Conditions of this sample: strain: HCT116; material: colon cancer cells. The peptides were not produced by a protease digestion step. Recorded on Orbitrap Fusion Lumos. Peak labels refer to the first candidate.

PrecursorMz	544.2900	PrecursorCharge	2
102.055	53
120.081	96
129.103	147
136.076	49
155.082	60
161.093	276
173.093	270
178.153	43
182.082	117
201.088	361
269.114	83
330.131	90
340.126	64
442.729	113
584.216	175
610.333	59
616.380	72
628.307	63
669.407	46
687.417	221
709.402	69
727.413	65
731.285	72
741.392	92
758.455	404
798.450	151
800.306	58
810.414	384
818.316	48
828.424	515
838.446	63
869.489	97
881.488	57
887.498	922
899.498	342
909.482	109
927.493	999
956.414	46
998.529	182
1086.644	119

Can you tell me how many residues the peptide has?
It contains 11 residues.

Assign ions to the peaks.
102.055 -> imm E, 161.093 -> y2, 173.093 -> a2, 201.088 -> b2, 330.131 -> b3, 616.380 -> y6, 628.307 -> b6, 669.407 -> y7-H2O, 687.417 -> y7, 741.392 -> b7, 758.455 -> y8, 810.414 -> b8-H2O, 828.424 -> b8, 869.489 -> y9-H2O, 887.498 -> y9, 899.498 -> a9, 909.482 -> b9-H2O, 927.493 -> b9, 998.529 -> b10

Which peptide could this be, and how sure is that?
AEEAARLSVAA
Posterior probability: 0.99
Could also be: none